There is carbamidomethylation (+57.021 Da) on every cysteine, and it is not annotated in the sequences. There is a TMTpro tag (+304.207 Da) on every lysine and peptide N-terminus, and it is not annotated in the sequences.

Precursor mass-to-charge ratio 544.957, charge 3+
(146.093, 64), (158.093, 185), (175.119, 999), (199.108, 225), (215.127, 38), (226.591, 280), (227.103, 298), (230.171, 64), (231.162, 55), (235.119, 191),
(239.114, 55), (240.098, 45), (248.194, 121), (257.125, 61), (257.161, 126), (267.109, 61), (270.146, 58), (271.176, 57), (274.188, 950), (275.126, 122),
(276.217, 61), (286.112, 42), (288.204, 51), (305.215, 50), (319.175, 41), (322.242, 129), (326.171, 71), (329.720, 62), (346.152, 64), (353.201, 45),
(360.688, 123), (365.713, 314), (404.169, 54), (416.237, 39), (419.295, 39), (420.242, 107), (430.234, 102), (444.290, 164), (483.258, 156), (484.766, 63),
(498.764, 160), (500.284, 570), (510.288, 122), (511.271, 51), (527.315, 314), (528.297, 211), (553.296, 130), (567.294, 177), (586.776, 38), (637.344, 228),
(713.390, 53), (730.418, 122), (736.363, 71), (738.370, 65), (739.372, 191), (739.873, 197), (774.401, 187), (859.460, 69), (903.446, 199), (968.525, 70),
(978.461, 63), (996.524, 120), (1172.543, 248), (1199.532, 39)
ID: RPGDEHHPEVR - 99%
Monoisotopic mass: 1631.8453 Da
Matched intensity: 67%
Cleavages seen: 7 of 10
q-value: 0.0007
Precursor neutral mass: 1631.849 Da
Stretches of unproven order: P2-D4, P8-E9
Annotated peaks: 158.093 y1-NH3; 175.119 y1; 199.108 internal PE-CO; 227.103 internal PE; 231.162 b1++; 235.119 internal HP; 239.114 internal EH-CO; 257.161 y2-NH3; 267.109 internal EH; 271.176 b2-NH3++; 274.188 y2; 275.126 internal HH; 305.215 cleaved tag; 319.175 y5++; 326.171 internal PEV; 365.713 b4++; 404.169 internal EHH; 430.234 b5++; 483.258 y4-NH3; 498.764 b6++; 500.284 y4; 567.294 b7++; 586.776 y10++; 637.344 y5; 713.390 b4-NH3; 730.418 b4; 774.401 y6; 859.460 b5; 903.446 y7; 968.525 a6; 996.524 b6; 1172.543 y10

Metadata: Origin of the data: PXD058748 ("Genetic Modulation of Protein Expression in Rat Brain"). Source species: Rattus norvegicus. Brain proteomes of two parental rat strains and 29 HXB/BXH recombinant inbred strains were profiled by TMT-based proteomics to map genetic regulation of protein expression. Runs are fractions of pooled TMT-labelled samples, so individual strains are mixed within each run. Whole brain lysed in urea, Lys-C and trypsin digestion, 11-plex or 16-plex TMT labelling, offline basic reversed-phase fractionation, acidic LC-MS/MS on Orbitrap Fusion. Sample conditions: material: whole brain. Proteolysis was carried out with trypsin. Setup: Orbitrap Fusion, HCD.